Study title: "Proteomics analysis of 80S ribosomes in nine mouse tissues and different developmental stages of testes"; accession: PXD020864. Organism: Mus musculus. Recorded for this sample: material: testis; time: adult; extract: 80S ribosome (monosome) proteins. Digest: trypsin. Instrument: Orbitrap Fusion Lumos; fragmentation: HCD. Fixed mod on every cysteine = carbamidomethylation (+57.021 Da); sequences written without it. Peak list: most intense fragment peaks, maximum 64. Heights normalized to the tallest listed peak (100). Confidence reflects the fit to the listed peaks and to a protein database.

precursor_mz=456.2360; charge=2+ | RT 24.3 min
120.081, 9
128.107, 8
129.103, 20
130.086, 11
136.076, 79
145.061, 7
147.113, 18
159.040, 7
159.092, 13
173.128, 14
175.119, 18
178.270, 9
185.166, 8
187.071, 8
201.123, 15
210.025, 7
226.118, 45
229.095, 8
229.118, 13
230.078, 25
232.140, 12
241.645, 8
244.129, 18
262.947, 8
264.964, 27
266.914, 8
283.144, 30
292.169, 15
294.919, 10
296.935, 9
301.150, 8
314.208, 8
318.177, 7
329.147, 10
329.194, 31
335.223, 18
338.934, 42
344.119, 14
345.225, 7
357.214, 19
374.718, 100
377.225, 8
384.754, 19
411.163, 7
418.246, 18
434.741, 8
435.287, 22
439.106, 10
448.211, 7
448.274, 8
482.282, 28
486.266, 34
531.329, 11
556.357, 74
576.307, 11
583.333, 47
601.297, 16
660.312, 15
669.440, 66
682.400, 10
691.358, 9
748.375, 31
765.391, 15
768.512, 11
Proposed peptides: {"[Carbamyl]-DAVTHIGR": 0.85}
Modified residues: carbamylation on the N-terminus | Calculated mass: 910.4621 Da | Precursor mass error: -5.1 ppm | Backbone bonds with an ion: 7 of 7 | Species: Mus musculus | Precursor neutral mass: 910.457 Da | Residues whose order the peaks leave open: none
What each peak is:
175.119  y1
232.140  y2
345.225  y3
482.282  y4
241.645  y4²⁺
583.333  y5
292.169  y5²⁺
682.400  y6
377.225  y7²⁺
159.040  b1
230.078  b2
329.147  b3
301.150  a3